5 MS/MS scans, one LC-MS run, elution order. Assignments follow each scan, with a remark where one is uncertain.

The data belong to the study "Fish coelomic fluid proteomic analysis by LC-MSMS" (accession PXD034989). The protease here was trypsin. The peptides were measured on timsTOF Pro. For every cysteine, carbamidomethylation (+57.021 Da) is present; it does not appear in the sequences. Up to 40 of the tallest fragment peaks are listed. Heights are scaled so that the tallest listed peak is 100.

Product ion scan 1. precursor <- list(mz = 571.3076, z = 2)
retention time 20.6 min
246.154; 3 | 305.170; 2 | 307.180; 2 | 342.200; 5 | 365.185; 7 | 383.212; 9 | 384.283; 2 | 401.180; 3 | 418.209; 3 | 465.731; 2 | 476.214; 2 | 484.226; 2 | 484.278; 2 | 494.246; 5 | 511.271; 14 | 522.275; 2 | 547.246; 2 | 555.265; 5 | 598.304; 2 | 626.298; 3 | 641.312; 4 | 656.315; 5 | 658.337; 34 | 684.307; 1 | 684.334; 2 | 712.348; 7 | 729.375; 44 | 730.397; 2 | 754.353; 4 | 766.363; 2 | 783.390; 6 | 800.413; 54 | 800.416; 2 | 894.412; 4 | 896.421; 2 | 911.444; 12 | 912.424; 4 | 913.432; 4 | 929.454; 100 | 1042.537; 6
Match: VIEAAFQHAR
Certainty: near certain
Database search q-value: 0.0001
Peak identities:
246.154: y2
342.200: b3
383.212: y3
418.209: internal AAFQ
484.226: internal AFQH
484.278: b5
494.246: y4-NH3
511.271: y4
641.312: y5-NH3
658.337: y5
712.348: y6-NH3
729.375: y6
783.390: y7-NH3
800.416: y7
911.444: y8-H2O
912.424: y8-NH3
913.432: y8-NH3 M+1
929.454: y8
1042.537: y9

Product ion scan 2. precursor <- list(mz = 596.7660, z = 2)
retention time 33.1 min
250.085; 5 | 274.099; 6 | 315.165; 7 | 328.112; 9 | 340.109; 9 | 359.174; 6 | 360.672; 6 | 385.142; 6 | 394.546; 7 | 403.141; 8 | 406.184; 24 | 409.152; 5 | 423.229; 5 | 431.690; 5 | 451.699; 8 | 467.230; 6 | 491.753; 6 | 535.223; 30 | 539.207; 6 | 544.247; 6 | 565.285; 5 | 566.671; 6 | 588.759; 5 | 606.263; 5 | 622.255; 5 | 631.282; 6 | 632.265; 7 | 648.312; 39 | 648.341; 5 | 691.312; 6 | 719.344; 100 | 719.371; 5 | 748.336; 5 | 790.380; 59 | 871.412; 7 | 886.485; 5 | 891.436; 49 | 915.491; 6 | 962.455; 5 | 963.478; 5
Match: DDATAAIECAR
Certainty: near certain
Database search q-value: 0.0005
Peak identities:
274.099: a3
315.165: internal ATAA
403.141: b4
406.184: y3
535.223: y4
631.282: y5-NH3
648.312: y5
719.344: y6
790.380: y7
891.436: y8
962.455: y9

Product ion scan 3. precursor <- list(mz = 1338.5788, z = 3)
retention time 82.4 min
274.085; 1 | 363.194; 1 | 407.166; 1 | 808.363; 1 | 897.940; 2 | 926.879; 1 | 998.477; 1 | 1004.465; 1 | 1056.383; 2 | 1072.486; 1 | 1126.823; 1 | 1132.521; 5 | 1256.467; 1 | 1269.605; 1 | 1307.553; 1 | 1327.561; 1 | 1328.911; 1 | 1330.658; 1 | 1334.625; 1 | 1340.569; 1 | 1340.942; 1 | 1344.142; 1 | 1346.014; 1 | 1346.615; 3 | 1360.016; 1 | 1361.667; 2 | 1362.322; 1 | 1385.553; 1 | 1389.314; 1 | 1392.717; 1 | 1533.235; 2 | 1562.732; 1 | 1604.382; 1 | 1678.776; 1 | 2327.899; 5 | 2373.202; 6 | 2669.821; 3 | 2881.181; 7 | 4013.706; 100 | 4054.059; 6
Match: EAQHVTPTDDGSYFDSEEDGFPEDVLPEVEGASTSEK
Certainty: toss-up
Peak identities:
363.194: y3
808.363: y8
1132.521: y21^2+
2327.899: b21
2881.181: b26
4013.706: p

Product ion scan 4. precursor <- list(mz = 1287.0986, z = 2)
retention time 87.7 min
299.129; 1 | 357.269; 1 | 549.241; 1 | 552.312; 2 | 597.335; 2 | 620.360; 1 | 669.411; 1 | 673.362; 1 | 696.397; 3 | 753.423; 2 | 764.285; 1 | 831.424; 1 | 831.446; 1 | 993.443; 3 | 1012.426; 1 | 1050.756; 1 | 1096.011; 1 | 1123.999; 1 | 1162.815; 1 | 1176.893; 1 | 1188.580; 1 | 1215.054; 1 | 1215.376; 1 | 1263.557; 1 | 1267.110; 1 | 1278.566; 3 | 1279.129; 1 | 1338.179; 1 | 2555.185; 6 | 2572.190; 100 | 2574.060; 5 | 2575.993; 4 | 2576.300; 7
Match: NGVNVLVGPIFDYDYDGVSDSAEK
Certainty: toss-up
Peak identities:
549.241: y5
597.335: b6
696.397: b7
753.423: b8

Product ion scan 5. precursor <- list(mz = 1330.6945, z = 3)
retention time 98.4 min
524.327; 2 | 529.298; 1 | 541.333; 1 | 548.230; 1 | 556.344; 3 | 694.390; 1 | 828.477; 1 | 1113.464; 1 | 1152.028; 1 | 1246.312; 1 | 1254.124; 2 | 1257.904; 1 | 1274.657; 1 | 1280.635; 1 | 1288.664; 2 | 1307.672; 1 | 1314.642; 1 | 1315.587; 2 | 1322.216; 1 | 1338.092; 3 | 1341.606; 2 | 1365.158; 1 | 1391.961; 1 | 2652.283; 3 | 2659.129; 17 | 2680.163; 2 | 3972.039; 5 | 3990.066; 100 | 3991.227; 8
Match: VASLGLTSVDEDLIASLGNLHELDISSNQLTEVPQALK
Certainty: toss-up
Peak identities:
541.333: b6
556.344: y5
828.477: b9
1288.664: b25^2+